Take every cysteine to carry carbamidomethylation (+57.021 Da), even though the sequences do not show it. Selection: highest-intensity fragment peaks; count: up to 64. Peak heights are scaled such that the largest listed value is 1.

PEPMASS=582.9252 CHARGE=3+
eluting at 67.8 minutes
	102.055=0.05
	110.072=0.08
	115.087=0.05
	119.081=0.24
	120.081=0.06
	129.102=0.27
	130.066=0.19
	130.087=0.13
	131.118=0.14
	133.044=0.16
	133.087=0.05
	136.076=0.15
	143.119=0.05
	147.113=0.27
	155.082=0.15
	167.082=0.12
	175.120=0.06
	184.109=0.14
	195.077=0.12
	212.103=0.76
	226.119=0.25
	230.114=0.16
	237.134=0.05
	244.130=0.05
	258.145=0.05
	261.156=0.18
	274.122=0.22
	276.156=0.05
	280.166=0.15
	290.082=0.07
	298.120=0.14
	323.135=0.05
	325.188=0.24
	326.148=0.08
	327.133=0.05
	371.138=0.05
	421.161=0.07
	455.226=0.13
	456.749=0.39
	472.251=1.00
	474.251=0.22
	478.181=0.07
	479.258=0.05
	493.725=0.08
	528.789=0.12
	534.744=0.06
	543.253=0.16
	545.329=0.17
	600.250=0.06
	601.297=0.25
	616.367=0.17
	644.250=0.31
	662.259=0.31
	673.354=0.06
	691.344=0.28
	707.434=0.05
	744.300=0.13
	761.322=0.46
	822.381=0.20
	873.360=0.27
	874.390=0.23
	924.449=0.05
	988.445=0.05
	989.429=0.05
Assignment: LCM[Oxidation]GPSPNLCEPNNK
How sure: 99%
Monoisotopic mass: 1745.7535 Da
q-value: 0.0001
Precursor neutral mass: 1745.754 Da
Peak labels: 147.113 = y1, 261.156 = y2, 472.251 = y4, 601.297 = y5, 761.322 = y6, 988.445 = y8, 543.253 = y9^2, 274.122 = b2, 421.161 = b3, 478.181 = b4, 662.259 = b6, 873.360 = b8, 129.102 = y1-H2O, 130.087 = y1-NH3, 244.130 = y2-NH3, 455.226 = y4-NH3, 744.300 = y6-NH3, 534.744 = y9-NH3^2, 644.250 = b6-H2O, 325.188 = internal PNL, 326.148 = internal PNN, 102.055 = imm. E, 133.044 = imm. C(cam)

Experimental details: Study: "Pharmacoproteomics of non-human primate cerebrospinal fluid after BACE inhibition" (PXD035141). Sample from Macaca mulatta. Experimental condition: material: cerebrospinal fluid. The peptides result from digestion with trypsin. The fragmentation method was HCD, and the measurements were made on Q Exactive.